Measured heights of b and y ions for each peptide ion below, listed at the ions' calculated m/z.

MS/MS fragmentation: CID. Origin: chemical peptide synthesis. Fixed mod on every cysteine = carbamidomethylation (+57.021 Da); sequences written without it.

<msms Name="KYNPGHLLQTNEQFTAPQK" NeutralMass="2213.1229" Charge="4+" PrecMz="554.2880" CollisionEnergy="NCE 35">
<mass_to_charge>233.119 272.658 346.192 349.174 372.224 405.716 406.208 410.222 422.891 443.261 462.259 465.905 474.743 503.261 508.592 526.288 531.764 544.309 571.297 576.812 582.288 591.297 603.648 614.976 633.833 641.662 647.327 690.013 691.377 696.017 697.342 698.354 702.859 759.402 762.384 819.436 827.931 835.918 886.442 921.960 948.479</mass_to_charge>
<ab>133 267 1600 133 2534 267 133 1733 533 2000 1067 10000 1200 4666 6533 3467 667 6934 133 1600 267 2666 267 400 5469 267 133 1600 7466 267 400 6001 400 533 8398 1200 533 1200 267 933 133</ab>
<ann>"b6^3" "y5^2" "y6^2" "b6^2" "y3" "b7^2" "b3" "y7^2" "b11^3" "y4" "b8^2" "b12^3" "y8^2" "b4" "b13^3" "b9^2" "y9^2" "y5" "y15^3" "b10^2" "y10^2" "b15^3" "y16^3" "b16^3" "b11^2" "y17^3" "b17^3" "b18^3" "y6" "y18^3" "b6" "b12^2" "y12^2" "y13^2" "b13^2" "y7" "y14^2" "b14^2" "b15^2" "b16^2" "y8"</ann>
</msms>

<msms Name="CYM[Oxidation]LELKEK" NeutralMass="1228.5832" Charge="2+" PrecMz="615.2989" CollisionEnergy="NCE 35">
<mass_to_charge>259.171 276.155 324.101 380.234 404.250 453.752 471.137 517.334 535.284 542.246 646.377 713.263 759.461 826.347 906.496 954.442 1069.560 1083.485</mass_to_charge>
<ab>400 2300 3999 300 3501 2500 4500 7002 2000 600 4600 3301 7598 3101 10000 500 400 3501</ab>
<ann>"y4^2" "y2" "b2" "y6^2" "y3" "y7^2" "b3" "y4" "y8^2" "b8^2" "y5" "b5" "y6" "b6" "y7" "b7" "y8" "b8"</ann>
</msms>

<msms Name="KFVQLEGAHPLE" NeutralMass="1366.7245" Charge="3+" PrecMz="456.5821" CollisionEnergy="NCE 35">
<mass_to_charge>148.060 252.152 261.145 276.171 308.694 312.161 358.197 373.216 375.239 376.682 401.727 433.224 437.245 495.256 497.254 503.298 505.775 546.788 554.301 566.293 610.843 616.382 620.322 623.315 745.424 752.357 865.441</mass_to_charge>
<ab>700 800 100 200 1600 700 900 6001 1000 1200 600 1600 300 400 300 4099 1000 300 300 1100 7500 3201 200 10000 500 1801 300</ab>
<ann>"y1" "b4^2" "y2" "b2" "b5^2" "y6^2" "y3" "b6^2" "b3" "y7^2" "b7^2" "y8^2" "b8^2" "y4" "y9^2" "b4" "b9^2" "y10^2" "b10^2" "y5" "b11^2" "b5" "y11^2" "y6" "b6" "y7" "y8"</ann>
</msms>

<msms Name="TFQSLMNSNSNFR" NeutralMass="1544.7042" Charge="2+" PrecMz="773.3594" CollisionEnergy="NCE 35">
<mass_to_charge>249.123 322.187 377.182 419.694 436.230 464.214 485.214 523.262 541.756 577.298 585.272 637.305 649.301 708.339 722.836 724.337 822.381 838.380 909.413 969.421 1023.456 1082.505 1110.488 1169.537 1224.531 1297.595 1371.600</mass_to_charge>
<ab>300 800 700 100 800 400 100 1700 800 1700 200 1899 4800 2100 300 3401 1000 6602 700 10000 600 1600 500 3301 500 600 500</ab>
<ann>"b2" "y2" "b3" "y7^2" "y3" "b4" "y8^2" "y4" "y9^2" "b5" "y10^2" "y5" "y11^2" "b6" "y12^2" "y6" "b7" "y7" "b8" "y8" "b9" "y9" "b10" "y10" "b11" "y11" "b12"</ann>
</msms>

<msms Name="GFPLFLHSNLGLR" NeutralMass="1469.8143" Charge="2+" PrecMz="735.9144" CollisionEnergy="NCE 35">
<mass_to_charge>302.150 345.224 398.725 415.234 458.309 528.801 562.302 563.806 572.352 585.343 633.870 659.383 675.386 707.404 796.442 812.445 899.477 909.526 1056.595 1126.604 1169.679 1266.732 1296.710</mass_to_charge>
<ab>200 200 100 200 100 700 600 100 400 100 10000 1801 1000 600 3401 900 300 2300 1400 200 300 200 200</ab>
<ann>"b3" "y3" "y7^2" "b4" "y4" "y9^2" "b5" "b10^2" "y5" "y10^2" "y11^2" "y6" "b6" "y12^2" "y7" "b7" "b8" "y8" "y9" "b10" "y10" "y11" "b12"</ann>
</msms>